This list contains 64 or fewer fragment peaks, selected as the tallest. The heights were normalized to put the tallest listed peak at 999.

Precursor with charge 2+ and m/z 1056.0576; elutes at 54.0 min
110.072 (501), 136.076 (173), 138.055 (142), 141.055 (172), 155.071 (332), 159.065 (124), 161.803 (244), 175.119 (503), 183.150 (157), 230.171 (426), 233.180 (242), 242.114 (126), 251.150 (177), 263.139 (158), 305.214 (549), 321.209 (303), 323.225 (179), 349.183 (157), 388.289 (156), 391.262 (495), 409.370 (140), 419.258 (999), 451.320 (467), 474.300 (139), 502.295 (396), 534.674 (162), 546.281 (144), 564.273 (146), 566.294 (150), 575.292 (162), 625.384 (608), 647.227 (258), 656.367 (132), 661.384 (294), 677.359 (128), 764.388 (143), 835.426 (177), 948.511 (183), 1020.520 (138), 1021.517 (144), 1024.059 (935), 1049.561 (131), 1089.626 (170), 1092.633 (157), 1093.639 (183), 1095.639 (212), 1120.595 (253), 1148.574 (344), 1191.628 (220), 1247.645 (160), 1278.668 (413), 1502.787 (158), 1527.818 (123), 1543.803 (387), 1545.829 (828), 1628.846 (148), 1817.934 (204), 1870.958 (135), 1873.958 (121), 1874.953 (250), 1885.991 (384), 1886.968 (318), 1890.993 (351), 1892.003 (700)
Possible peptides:
* [+304.2071]-NM[+15.9949]PGLSAATLASLGGTSSR, 0.99
Mods: a TMTpro tag on the N-terminus and oxidation on M2
Elemental formula: C81[13C]7H152N24[15N]2O31S
Calculated mass: 2110.1013 Da
Precursor mass error: -0.3 ppm
Share of listed intensity explained: 40%
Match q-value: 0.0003
Protein match: Leucine-rich repeat flightless-interacting protein 1 (LRRFIP1, Q32MZ4)
Organism: Homo sapiens
Precursor neutral mass: 2110.101 Da
Labelled peaks:
| m/z | ion |
|---|---|
| 175.119 | y1 |
| 305.214 | tag ion |
| 349.183 | y3 |
| 391.262 | a1 |
| 419.258 | b1 |
| 502.295 | b2-CH4SO |
| 564.273 | y6 |
| 566.294 | b2 |
| 656.367 | b4-CH4SO |
| 677.359 | y7 |
| 764.388 | y8 |
| 835.426 | y9 |
| 948.511 | y10 |
| 1024.059 | precursor-CH4SO^2 |
| 1049.561 | y11 |
| 1120.595 | y12 |
| 1191.628 | y13 |
| 1278.668 | y14 |
| 1527.818 | y17-H2O |
| 1545.829 | y17 |

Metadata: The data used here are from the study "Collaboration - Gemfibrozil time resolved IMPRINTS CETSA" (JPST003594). Species of origin: Homo sapiens. Recorded for this sample: strain: PC3; fraction: 18. The digest was prepared with trypsin. Mass spectrometer Q Exactive, fragmentation HCD.